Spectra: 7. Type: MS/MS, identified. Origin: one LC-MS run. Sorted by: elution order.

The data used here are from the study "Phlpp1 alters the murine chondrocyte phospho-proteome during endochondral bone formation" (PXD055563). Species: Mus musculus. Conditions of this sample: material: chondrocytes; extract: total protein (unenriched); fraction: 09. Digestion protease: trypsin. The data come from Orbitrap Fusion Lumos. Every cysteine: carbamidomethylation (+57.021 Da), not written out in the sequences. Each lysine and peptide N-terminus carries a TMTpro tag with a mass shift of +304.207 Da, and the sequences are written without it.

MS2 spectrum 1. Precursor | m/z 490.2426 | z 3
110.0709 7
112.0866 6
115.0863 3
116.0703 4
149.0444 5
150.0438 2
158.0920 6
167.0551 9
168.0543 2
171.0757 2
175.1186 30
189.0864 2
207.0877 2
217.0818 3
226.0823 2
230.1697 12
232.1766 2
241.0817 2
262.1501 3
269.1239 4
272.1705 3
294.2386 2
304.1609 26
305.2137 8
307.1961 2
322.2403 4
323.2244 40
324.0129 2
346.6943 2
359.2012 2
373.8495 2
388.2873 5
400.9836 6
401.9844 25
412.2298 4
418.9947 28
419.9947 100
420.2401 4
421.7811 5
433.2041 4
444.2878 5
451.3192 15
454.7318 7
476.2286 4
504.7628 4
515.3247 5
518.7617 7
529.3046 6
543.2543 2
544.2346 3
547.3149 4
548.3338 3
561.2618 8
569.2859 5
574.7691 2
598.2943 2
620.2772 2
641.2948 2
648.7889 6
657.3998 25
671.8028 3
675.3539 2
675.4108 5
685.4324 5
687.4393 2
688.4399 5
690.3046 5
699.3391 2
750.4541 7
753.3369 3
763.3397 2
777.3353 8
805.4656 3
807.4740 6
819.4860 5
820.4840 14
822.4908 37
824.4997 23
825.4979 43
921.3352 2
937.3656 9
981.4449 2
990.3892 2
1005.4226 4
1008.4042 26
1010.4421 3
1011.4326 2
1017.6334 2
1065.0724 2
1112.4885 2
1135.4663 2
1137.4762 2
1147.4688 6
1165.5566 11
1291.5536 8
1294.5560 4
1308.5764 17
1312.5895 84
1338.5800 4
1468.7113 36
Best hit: RACSEQEER, almost certain
Mass error: -0.1 ppm
Intensity explained: 24%
Protein's organism: Mus musculus
Ion assignments: precursor+ = 1468.7113 | y(1)+ = 175.1186 | y(2)+ = 304.1609 | y(8)+ = 1008.4042 | b(7)+ = 1165.5566 | y(7)+ = 937.3656 | y(4)+ = 561.2618 | intact tag = 305.2137 | y(6)+ = 777.3353 | b(6)++ = 518.7617 | b(5)++ = 454.7318 | Imm-R-NH3 = 112.0866 | y(1)-NH3+ = 158.0920 | b(2)-NH3+ = 515.3247 | y(5)+ = 690.3046 | y(3)+ = 433.2041 | y(4)-NH3+ = 544.2346 | b(7)-NH3++ = 574.7691 | b(3)-NH3+ = 675.3539 | y(4)-H2O+ = 543.2543 | y(8)-H2O+ = 990.3892 | b(3)++ = 346.6943

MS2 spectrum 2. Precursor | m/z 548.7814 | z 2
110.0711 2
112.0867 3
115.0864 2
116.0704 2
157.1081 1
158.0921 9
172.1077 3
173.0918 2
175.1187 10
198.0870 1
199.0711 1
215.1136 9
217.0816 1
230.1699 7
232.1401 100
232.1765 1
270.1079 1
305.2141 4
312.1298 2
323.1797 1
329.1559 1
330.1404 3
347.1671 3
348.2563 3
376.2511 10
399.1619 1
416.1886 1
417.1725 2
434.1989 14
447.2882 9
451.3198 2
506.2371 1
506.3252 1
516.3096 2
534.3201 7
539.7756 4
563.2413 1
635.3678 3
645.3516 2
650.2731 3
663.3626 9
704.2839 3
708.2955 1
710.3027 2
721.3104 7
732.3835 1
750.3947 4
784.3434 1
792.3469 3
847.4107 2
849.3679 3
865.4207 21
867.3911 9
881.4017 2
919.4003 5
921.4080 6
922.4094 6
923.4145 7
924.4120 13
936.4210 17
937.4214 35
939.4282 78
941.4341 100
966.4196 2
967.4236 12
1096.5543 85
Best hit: AASESDGR, almost certain
Mass error: +0.1 ppm
Intensity explained: 50%
Protein's organism: Mus musculus
Ion assignments: y(2)+ = 232.1401 | precursor+ = 1096.5543 | b(6)+ = 865.4207 | y(4)+ = 434.1989 | y(1)+ = 175.1187 | b(1)+ = 376.2511 | y(1)-NH3+ = 158.0921 | b(4)+ = 663.3626 | b(2)+ = 447.2882 | y(2)-NH3+ = 215.1136 | b(3)+ = 534.3201 | y(7)+ = 721.3104 | intact tag = 305.2141 | precursor-H2O++ = 539.7756 | b(5)+ = 750.3947 | y(6)+ = 650.2731 | y(3)-NH3+ = 330.1404 | a(1)+ = 348.2563 | Imm-R-NH3 = 112.0867 | a(4)+ = 635.3678 | y(3)+ = 347.1671 | y(7)-NH3+ = 704.2839 | b(3)-H2O+ = 516.3096 | y(4)-NH3+ = 417.1725 | b(6)-H2O+ = 847.4107 | b(4)-H2O+ = 645.3516 | y(5)+ = 563.2413 | b(5)-H2O+ = 732.3835 | y(3)-H2O+ = 329.1559 | y(1)-H2O+ = 157.1081 | y(4)-H2O+ = 416.1886 | a(3)+ = 506.3252

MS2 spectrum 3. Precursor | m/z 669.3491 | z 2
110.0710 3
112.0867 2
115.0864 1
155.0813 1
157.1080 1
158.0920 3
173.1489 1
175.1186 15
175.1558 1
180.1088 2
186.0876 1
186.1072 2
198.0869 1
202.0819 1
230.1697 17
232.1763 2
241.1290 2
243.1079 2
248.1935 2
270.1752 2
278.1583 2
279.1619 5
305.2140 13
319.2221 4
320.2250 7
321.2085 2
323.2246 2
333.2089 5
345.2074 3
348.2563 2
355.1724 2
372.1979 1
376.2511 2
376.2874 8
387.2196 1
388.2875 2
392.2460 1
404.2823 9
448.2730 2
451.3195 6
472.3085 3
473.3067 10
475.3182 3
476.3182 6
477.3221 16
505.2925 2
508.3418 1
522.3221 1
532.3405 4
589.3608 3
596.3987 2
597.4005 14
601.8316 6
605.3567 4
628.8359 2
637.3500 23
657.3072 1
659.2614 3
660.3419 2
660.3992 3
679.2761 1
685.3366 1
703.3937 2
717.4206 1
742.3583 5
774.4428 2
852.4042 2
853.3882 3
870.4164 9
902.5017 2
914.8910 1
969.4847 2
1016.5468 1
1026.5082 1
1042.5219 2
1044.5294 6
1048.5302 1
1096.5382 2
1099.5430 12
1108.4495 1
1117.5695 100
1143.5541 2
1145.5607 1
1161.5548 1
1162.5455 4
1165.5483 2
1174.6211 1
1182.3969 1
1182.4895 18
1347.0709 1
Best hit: VQGAGGQNM(ox)R, highly likely
Mass error: -0.4 ppm
Intensity explained: 25%
Protein's organism: Mus musculus
Ion assignments: precursor-CH4SO++ = 637.3500 | y(1)+ = 175.1186 | intact tag = 305.2140 | b(1)+ = 404.2823 | y(9)-CH4SO+ = 870.4164 | a(1)+ = 376.2874 | y(8)-CH4SO+ = 742.3583 | b(2)+ = 532.3405 | b(3)+ = 589.3608 | y(1)-NH3+ = 158.0920 | b(4)+ = 660.3992 | b(6)+ = 774.4428 | Imm-R-NH3 = 112.0867 | b(7)+ = 902.5017 | precursor-H2O++ = 660.3419 | y(3)-CH4SO+ = 372.1979 | y(7)-CH4SO+ = 685.3366 | b(9)-H2O+ = 1145.5607 | b(8)+ = 1016.5468 | b(5)+ = 717.4206 | y(1)-H2O+ = 157.1080

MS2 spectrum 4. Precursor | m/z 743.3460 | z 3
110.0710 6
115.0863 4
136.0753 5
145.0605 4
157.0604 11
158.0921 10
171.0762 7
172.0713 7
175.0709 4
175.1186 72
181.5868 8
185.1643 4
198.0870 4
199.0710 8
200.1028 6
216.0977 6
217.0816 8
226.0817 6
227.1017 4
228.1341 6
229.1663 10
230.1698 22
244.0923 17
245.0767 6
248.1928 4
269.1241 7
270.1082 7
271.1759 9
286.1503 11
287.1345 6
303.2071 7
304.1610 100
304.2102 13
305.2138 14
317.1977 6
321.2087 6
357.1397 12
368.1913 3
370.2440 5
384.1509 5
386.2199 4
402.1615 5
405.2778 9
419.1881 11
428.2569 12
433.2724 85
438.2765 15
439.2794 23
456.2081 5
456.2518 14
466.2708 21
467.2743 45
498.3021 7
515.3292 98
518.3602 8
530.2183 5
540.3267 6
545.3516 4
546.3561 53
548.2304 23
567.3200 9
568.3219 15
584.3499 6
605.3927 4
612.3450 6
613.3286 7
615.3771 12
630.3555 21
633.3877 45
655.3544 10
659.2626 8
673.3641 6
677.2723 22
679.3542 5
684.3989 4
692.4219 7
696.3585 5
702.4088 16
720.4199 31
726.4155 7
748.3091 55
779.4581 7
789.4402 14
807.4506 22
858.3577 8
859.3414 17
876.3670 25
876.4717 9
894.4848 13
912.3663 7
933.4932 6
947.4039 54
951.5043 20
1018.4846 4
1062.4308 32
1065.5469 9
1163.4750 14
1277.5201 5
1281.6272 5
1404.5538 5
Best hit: QLSSSSGNTDAQAEEDER, almost certain
Mass error: +0.0 ppm
Intensity explained: 63%
Protein's organism: Mus musculus
Ion assignments: y(2)+ = 304.1610 | b(1)+ = 433.2724 | y(1)+ = 175.1186 | y(6)+ = 748.3091 | y(8)+ = 947.4039 | b(2)+ = 546.3561 | b(3)+ = 633.3877 | y(9)+ = 1062.4308 | b(4)+ = 720.4199 | y(7)+ = 876.3670 | y(4)+ = 548.2304 | y(5)+ = 677.2723 | b(5)+ = 807.4506 | b(7)+ = 951.5043 | y(7)-NH3+ = 859.3414 | b(4)-H2O+ = 702.4088 | intact tag = 305.2138 | y(10)+ = 1163.4750 | b(5)-H2O+ = 789.4402 | b(6)+ = 894.4848 | b(3)-H2O+ = 615.3771 | y(3)+ = 419.1881 | internal SS-H2O = 157.0604 | y(2)-H2O+ = 286.1503 | y(1)-NH3+ = 158.0921 | b(8)+ = 1065.5469 | a(1)+ = 405.2778 | b(6)-H2O+ = 876.4717 | y(7)-H2O+ = 858.3577 | y(5)-H2O+ = 659.2626 | internal TD = 217.0816 | a(2)+ = 518.3602 | internal TD-H2O = 199.0710 | internal GN = 172.0713 | a(4)+ = 692.4219 | a(5)+ = 779.4581 | internal AQ = 200.1028 | b(7)-H2O+ = 933.4932 | y(2)-NH3+ = 287.1345 | internal NT = 216.0977 | internal ED = 245.0767 | y(3)-NH3+ = 402.1615 | y(4)-H2O+ = 530.2183 | b(10)+ = 1281.6272 | y(11)+ = 1277.5201 | y(13)-NH3+ = 1404.5538 | a(3)+ = 605.3927 | internal SS = 175.0709 | internal SG = 145.0605 | internal NT-H2O = 198.0870

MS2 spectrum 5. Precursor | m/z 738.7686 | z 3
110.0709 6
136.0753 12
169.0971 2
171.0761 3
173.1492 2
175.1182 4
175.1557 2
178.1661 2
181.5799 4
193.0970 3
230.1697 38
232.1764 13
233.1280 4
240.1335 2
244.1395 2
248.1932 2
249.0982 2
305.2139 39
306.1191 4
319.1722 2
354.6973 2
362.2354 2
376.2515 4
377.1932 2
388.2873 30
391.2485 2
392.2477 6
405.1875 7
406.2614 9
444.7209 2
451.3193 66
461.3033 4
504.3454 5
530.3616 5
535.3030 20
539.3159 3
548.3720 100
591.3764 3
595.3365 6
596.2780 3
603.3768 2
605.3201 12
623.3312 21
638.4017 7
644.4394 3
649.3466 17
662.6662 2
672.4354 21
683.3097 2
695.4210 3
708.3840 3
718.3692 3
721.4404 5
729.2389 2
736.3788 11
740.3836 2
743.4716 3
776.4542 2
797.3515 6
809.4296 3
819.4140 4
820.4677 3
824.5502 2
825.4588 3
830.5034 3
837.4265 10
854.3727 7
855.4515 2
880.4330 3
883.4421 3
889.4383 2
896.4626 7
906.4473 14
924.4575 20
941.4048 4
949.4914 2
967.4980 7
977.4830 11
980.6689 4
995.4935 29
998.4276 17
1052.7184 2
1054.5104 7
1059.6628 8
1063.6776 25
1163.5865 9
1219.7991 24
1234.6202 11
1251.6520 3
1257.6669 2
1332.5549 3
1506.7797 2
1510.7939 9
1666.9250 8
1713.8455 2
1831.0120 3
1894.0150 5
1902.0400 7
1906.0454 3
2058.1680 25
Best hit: TENSTSAPAAKPK, almost certain
Mass error: +0.1 ppm
Intensity explained: 53%
Ion assignments: y(2)+ = 548.3720 | y(1)+ = 451.3193 | intact tag = 305.2139 | b(7)+ = 995.4935 | y(6)+ = 1219.7991 | internal PAAK = 672.4354 | b(6)+ = 924.4575 | b(2)+ = 535.3030 | b(3)+ = 649.3466 | b(6)-H2O+ = 906.4473 | b(10)+ = 1234.6202 | b(4)+ = 736.3788 | b(7)-H2O+ = 977.4830 | b(5)+ = 837.4265 | b(1)+ = 406.2614 | b(9)+ = 1163.5865 | b(11)+ = 1666.9250 | a(7)+ = 967.4980 | a(6)+ = 896.4626 | y(2)-H2O+ = 530.3616 | internal AK = 504.3454 | b(5)-H2O+ = 819.4140 | y(3)+ = 980.6689 | a(5)+ = 809.4296 | b(4)-H2O+ = 718.3692 | a(4)+ = 708.3840 | b(11)-NH3++ = 825.4588 | internal AP = 169.0971 | internal APA = 240.1335

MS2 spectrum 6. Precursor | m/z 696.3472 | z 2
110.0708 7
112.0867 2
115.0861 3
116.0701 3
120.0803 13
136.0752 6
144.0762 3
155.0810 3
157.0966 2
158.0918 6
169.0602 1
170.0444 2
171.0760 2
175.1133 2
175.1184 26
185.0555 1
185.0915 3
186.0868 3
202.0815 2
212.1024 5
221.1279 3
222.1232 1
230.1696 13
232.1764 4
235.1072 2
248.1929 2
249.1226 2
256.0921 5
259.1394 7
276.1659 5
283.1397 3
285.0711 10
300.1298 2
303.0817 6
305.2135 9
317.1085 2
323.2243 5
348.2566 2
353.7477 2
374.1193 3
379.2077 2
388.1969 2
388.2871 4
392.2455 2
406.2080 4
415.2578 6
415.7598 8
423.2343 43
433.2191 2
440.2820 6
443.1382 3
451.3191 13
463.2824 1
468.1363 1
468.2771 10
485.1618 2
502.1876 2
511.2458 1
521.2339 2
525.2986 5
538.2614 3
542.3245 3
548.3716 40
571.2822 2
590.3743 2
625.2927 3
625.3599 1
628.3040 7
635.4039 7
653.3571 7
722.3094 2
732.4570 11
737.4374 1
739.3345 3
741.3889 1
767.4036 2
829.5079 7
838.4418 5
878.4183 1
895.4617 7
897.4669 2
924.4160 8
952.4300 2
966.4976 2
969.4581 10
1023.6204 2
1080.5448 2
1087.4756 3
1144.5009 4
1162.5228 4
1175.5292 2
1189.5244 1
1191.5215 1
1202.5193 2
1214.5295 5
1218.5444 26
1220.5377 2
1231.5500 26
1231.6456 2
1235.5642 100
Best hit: YGQNSDFTR, almost certain
Mass error: -0.2 ppm
Intensity explained: 30%
Protein's organism: Mus musculus
Ion assignments: y(3)+ = 423.2343 | y(1)+ = 175.1184 | Imm-F = 120.0803 | b(6)+ = 969.4581 | b(1)+ = 468.2771 | intact tag = 305.2135 | y(8)+ = 924.4160 | y(2)-NH3+ = 259.1394 | b(3)+ = 653.3571 | Imm-Y = 136.0752 | y(1)-NH3+ = 158.0918 | a(1)+ = 440.2820 | b(2)+ = 525.2986 | y(2)+ = 276.1659 | y(3)-NH3+ = 406.2080 | y(4)+ = 538.2614 | y(5)+ = 625.2927 | y(6)+ = 739.3345 | y(4)-NH3+ = 521.2339 | internal GQN = 300.1298 | b(6)-NH3+ = 952.4300 | Imm-R-NH3 = 112.0867 | y(6)-NH3+ = 722.3094 | internal NSD = 317.1085 | b(4)+ = 767.4036 | a(3)+ = 625.3599

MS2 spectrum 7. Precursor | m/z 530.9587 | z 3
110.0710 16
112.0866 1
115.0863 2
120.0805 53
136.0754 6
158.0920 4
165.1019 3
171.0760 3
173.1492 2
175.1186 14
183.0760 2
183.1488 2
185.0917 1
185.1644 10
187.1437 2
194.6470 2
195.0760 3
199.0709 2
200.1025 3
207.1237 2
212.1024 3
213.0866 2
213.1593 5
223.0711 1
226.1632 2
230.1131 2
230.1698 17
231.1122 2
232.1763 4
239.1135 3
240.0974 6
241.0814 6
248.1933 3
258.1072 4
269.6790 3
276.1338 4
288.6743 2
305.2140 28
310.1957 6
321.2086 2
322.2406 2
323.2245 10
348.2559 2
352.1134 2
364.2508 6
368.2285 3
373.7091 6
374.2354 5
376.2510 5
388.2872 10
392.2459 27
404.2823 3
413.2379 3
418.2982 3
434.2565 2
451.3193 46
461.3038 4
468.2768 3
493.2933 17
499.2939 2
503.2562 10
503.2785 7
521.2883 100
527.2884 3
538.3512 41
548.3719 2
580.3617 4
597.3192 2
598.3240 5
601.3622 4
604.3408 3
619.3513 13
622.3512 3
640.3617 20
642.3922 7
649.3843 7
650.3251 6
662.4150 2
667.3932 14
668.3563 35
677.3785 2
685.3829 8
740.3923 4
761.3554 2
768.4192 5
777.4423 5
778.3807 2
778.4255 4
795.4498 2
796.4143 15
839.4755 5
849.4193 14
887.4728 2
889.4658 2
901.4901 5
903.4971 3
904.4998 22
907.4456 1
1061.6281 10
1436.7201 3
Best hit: SEFQQESK, almost certain
Mass error: -0.2 ppm
Intensity explained: 56%
Protein's organism: Mus musculus
Ion assignments: b(2)+ = 521.2883 | Imm-F = 120.0805 | y(1)+ = 451.3193 | y(2)+ = 538.3512 | b(3)+ = 668.3563 | intact tag = 305.2140 | b(1)+ = 392.2459 | a(3)+ = 640.3617 | a(2)+ = 493.2933 | b(4)+ = 796.4143 | y(3)+ = 667.3932 | b(2)-H2O+ = 503.2785 | y(3)-H2O+ = 649.3843 | internal QE-H2O = 240.0974 | a(1)+ = 364.2508 | y(4)-H2O+ = 777.4423 | a(4)+ = 768.4192 | internal FQ = 276.1338 | internal QE = 258.1072 | y(4)-NH3+ = 778.4255 | y(2)++ = 269.6790 | y(4)+ = 795.4498 | internal QE-CO = 230.1131 | y(1)++ = 226.1632 | b(5)-NH3+ = 907.4456